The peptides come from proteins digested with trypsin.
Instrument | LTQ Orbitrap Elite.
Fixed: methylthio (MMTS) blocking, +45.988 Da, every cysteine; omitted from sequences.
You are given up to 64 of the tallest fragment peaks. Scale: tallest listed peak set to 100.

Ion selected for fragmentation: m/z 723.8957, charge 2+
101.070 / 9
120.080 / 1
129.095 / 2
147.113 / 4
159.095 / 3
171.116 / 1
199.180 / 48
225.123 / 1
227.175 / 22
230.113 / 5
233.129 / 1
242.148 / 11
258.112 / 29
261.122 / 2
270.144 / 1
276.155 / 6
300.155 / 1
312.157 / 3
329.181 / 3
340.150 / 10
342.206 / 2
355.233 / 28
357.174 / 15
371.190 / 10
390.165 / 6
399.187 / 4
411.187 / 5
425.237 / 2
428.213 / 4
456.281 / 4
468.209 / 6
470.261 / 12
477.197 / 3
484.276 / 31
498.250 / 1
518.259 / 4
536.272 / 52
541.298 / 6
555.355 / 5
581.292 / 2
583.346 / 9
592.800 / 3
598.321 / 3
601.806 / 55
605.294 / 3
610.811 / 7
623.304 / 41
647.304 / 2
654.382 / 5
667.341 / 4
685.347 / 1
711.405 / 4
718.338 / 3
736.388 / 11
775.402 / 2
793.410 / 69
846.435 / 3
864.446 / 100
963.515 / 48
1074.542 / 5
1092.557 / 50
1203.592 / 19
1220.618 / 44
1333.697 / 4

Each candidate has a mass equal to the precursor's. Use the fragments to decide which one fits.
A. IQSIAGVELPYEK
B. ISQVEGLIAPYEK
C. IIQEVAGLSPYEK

C fits best.

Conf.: 99%
Peaks accounted for: y1 = 147.11, y2 = 276.16, y4 = 536.27, y5 = 623.30, y6 = 736.39, y7 = 793.41, y8 = 864.45, y9 = 963.52, y10 = 1092.56, y11 = 1220.62, y11++ = 610.81, y12 = 1333.70, b2 = 227.18, b3 = 355.23, b4 = 484.28, b5 = 583.35, b6 = 654.38, b7 = 711.41, y4-H2O = 518.26, y5-H2O = 605.29, y7-H2O = 775.40, y8-H2O = 846.44, y10-H2O = 1074.54, y11-NH3 = 1203.59, y11-H2O++ = 601.81, a2 = 199.18, a4 = 456.28, int. PY-CO = 233.13, int. IQ = 242.15, int. PY = 261.12, int. EVA = 300.16, int. AGLS = 329.18, int. QEV = 357.17, int. IQE = 371.19, int. PYE = 390.17, int. QEVA = 428.21, int. IQEV = 470.26, int. SPYE = 477.20, immonium Q = 101.07